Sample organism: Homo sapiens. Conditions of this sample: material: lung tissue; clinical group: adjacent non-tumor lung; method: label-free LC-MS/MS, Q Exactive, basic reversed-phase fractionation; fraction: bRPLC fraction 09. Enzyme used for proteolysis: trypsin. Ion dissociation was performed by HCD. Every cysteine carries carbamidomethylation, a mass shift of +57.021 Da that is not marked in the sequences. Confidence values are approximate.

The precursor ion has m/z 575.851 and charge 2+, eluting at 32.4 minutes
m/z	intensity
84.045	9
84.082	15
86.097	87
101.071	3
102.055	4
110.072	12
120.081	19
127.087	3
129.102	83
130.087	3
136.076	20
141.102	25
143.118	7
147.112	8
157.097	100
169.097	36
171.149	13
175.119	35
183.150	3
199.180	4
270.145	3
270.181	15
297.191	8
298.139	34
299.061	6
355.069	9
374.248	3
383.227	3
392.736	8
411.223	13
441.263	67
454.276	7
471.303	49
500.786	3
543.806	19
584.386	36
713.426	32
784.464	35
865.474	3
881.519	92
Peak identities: 175.119 y1, 374.248 y3, 471.303 y4, 584.386 y5, 713.426 y6, 784.464 y7, 392.736 y7^2, 881.519 y8, 441.263 y8^2, 157.097 b1, 270.181 b2, 454.276 y4-NH3, 129.102 a1, 141.102 PA-CO internal, 169.097 PA internal, 297.191 PAK internal, 298.139 PAE internal, 411.223 LPAE internal, 84.045 imm. E-H2O, 84.082 imm. K-NH3, 86.097 imm. L/I, 102.055 imm. E
Suggested sequence: [+43.0058]-LLPAELPAKR 0.99
Modifications: carbamylation on the N-terminus
Molecular formula: C52H91N15O14
Monoisotopic mass: 1149.6870 Da
Intensity explained: 85%
Protein: DNA-dependent protein kinase catalytic subunit (PRKDC, P78527)
Protein positions: 2900-2909
Organism: Homo sapiens
Observed mass: 1149.687 Da
Order not shown by the fragments: A8-K9